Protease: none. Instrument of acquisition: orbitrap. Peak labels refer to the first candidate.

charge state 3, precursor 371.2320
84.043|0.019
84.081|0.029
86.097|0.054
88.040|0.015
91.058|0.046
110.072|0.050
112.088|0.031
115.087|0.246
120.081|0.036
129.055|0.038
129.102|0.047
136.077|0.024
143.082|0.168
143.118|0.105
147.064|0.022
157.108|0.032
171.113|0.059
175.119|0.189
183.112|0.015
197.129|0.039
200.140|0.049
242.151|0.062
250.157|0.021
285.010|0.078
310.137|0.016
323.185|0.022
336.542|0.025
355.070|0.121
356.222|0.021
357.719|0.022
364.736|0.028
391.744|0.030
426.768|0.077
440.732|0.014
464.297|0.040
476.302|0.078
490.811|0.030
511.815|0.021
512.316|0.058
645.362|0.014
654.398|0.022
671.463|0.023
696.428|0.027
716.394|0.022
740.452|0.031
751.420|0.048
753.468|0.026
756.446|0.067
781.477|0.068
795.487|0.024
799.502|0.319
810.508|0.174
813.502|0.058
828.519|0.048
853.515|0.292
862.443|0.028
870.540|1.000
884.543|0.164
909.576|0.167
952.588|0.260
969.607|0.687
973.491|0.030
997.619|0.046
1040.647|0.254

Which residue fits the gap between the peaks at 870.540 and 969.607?
That is a gap of 99.067, so it matches valine (V) (residue mass 99.068).

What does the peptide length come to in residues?
11 residues.

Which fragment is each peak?
ion	m/z
y1	175.12
y6++	364.74
y7	799.50
y8	870.54
y9	969.61
y10	1040.65
b2	143.08
b3	242.15
b9	781.48
y1-H2O	157.11
y6-NH3++	356.22
y7-NH3++	391.74
y8-NH3	853.52
y9-NH3	952.59
y10-NH3++	512.32
a2	115.09
internal AV-CO	143.12
internal AV	171.11
imm. R-NH3	112.09

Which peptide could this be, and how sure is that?
AAVAAVAARRR
P(correct): 0.99

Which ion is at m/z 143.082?
m/z 143.082 is identified as b2, representing the first 2 residues (AA), charge 1+.

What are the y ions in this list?
y1, y6, y7, y8, y9 and y10.

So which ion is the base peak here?
m/z 870.540 corresponds to y8, i.e. the last 8 residues (AAVAARRR), charge 1+.

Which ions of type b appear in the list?
b2, b3 and b9.